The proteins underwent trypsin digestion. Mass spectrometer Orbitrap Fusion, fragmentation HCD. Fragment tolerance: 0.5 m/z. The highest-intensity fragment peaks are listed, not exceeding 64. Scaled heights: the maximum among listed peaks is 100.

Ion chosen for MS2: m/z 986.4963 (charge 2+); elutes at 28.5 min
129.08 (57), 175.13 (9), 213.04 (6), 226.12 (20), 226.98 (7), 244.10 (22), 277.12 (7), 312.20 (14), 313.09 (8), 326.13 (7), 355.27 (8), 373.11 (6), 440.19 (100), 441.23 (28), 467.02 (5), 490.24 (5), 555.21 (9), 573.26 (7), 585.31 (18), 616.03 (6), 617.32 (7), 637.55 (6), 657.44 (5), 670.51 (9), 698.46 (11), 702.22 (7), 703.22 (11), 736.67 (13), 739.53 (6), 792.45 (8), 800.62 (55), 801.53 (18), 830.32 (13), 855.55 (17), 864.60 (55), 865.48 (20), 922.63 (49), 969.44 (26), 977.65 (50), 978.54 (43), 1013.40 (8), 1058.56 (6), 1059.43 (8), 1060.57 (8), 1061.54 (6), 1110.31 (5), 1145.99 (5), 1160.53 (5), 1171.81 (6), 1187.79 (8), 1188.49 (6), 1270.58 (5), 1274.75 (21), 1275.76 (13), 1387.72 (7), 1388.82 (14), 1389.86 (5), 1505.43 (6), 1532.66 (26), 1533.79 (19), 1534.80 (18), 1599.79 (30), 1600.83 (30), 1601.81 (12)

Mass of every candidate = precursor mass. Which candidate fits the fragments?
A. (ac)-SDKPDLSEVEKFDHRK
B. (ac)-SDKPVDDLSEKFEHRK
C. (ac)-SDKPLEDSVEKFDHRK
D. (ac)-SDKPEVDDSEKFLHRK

A. How many b and y ions does each candidate match? 18 for A, 8 for B, 15 for C and 9 for D.

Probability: 0.99
Marked peaks: 129.08: y1-H2O, 355.27: b3-H2O, 373.11: b3, 440.19: y3, 441.23: y3 M+1, 555.21: y4, 585.31: b5, 670.51: a6, 698.46: b6, 702.22: y5, 800.62: y13(2+), 830.32: y6, 855.55: y14-H2O(2+), 864.60: y14(2+), 977.65: p-H2O(2+), 1013.40: b9, 1058.56: y8, 1187.79: y9, 1270.58: b11, 1274.75: y10, 1275.76: y10 M+1, 1387.72: y11, 1532.66: b13, 1533.79: b13 M+1, 1599.79: y13, 1600.83: y13 M+1